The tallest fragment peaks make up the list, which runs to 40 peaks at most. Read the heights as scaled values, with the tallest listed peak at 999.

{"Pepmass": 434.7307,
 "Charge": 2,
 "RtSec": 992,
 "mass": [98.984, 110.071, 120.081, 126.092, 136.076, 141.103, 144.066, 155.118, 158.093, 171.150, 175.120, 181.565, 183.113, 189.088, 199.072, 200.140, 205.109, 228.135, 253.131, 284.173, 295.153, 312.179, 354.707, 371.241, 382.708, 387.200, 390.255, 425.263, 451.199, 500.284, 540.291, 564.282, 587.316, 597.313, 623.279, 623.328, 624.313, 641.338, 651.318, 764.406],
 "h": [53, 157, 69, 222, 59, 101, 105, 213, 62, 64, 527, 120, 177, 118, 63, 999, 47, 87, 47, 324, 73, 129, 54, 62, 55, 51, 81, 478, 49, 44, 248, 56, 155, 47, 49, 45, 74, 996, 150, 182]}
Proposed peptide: NIDELHK
Match confidence: 40%
What each peak is:
  200.140 a2
  641.338 y5
  284.173 y2
  110.071 imm. H
  228.135 b2

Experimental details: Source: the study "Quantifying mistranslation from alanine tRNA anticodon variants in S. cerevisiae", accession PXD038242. Taxonomy: Saccharomyces cerevisiae. Sample conditions: material: cells; medium: medium lacking leucine and uracil. Peptides were generated by digestion with trypsin. Spectra from Orbitrap Eclipse, fragmentation method HCD.